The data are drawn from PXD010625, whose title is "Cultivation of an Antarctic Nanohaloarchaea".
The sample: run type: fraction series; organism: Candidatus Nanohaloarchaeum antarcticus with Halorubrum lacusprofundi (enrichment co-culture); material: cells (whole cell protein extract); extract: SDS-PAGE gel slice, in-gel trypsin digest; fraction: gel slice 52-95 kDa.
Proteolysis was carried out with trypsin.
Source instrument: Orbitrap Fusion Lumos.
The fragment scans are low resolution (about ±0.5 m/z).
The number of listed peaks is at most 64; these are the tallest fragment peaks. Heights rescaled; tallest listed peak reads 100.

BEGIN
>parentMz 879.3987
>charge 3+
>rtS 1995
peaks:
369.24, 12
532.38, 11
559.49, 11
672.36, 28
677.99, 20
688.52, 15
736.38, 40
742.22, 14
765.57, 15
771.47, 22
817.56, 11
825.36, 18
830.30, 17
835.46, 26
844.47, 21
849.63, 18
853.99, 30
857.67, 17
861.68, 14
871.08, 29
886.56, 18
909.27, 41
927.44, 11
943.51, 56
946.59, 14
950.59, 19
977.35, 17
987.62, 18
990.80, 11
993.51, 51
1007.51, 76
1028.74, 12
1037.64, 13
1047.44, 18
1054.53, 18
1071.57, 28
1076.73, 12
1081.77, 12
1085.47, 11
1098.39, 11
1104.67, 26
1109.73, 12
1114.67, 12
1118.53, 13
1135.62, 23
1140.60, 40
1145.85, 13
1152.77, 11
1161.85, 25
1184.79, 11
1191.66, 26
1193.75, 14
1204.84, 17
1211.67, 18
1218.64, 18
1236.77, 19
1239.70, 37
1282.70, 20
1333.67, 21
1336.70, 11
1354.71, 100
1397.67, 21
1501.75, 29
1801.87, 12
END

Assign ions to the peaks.
- y3, 369.24
- y4, 532.38
- y6, 736.38
- y7, 835.46
- y8, 950.59
- y9, 1007.51
- y10, 1135.62
- y11, 1282.70
- y12, 1397.67
- y19(2+), 1114.67
- y21(2+), 1193.75
- y22(3+), 825.36
- b7, 765.57
- b9, 993.51
- b10, 1140.60
- b11, 1239.70
- b12, 1354.71
- b12(2+), 677.99
- b13, 1501.75
- b16, 1801.87
- y10-NH3, 1118.53
- y15-H2O(2+), 871.08
- y16-H2O(2+), 927.44
- y21-H2O(2+), 1184.79
- b12-H2O, 1336.70

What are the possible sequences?
YSGTAERLDFVDFQGDVGM[Oxidation]YGHR
Confidence: 99%
Also possible: nothing close

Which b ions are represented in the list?
b7, b9, b10, b11, b12, b13 and b16.

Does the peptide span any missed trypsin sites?
1 altogether: after R7.